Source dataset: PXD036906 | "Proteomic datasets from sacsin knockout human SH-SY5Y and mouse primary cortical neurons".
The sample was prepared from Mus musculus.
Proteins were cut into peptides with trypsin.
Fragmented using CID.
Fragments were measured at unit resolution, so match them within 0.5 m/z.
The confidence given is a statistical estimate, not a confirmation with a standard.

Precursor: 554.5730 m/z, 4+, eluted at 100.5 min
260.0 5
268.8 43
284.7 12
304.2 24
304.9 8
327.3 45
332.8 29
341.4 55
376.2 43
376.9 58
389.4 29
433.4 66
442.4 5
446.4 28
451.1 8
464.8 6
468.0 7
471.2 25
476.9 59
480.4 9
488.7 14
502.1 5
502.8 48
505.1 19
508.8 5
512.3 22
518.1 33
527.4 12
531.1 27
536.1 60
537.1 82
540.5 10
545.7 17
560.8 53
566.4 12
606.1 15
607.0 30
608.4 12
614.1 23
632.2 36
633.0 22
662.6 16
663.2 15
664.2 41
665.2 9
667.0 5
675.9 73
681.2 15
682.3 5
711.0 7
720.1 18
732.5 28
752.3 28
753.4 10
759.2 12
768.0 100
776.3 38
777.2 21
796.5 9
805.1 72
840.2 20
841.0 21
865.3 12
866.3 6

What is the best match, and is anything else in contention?
[TMT6plex]-LQPIALSC[Carbamidomethyl]VLNIGAC[Carbamidomethyl]K[TMT6plex] 99%

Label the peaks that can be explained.
| m/z | ion |
|---|---|
| 768.0 | y(12)(2+) |
| 675.9 | y(10)(2+) |
| 805.1 | b(13)(2+) |
| 536.1 | y(2) |
| 502.8 | y(7)(2+) |
| 376.2 | y(1) |
| 664.2 | y(4) |
| 776.3 | b(12)(2+) |
| 632.2 | y(9)(2+) |
| 518.1 | y(2)-H2O |
| 752.3 | b(5) |
| 732.5 | y(11)(2+) |
| 471.2 | b(2) |
| 304.2 | y(3)(2+) |
| 720.1 | b(11)(2+) |
| 663.2 | b(10)(2+) or b(4)-H2O |
| 606.1 | b(9)(2+) |
| 681.2 | b(4) |
| 753.4 | b(5)+i |
| 665.2 | y(4)+i |
| 711.0 | b(11)-H2O(2+) |
| 682.3 | b(4)+i |

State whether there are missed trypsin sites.
Count: 0.

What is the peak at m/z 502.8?
m/z 502.8 corresponds to y(7)(2+), i.e. the last 7 residues (LNIGACK), charge 2+.

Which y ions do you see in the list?
y1, y2, y3, y4, y7, y9, y10, y11 and y12.